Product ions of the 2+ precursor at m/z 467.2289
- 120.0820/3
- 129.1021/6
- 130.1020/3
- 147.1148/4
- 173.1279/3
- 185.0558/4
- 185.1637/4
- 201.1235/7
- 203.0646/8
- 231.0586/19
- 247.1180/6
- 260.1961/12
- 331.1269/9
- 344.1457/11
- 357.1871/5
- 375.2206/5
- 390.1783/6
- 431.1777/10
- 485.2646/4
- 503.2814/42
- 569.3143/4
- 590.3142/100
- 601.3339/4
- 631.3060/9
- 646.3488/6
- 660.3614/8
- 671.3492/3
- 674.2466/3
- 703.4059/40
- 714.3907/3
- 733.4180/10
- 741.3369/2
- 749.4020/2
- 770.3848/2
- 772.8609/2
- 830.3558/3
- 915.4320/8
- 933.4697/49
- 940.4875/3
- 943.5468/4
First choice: DDLSGADIK
Assignment confidence: near certain
Explained intensity: 64%
Fragment matches: 590.3142 (y6); 503.2814 (y5); 703.4059 (y7); 231.0586 (b2); 260.1961 (y2); 344.1457 (b3); 431.1777 (b4); 331.1269 (internal SGAD); 203.0646 (a2); 201.1235 (internal LS); 129.1021 (y1-H2O); 375.2206 (y3); 485.2646 (y5-H2O); 147.1148 (y1); 173.1279 (internal LS-CO)

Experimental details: The peptides come from proteins digested with trypsin.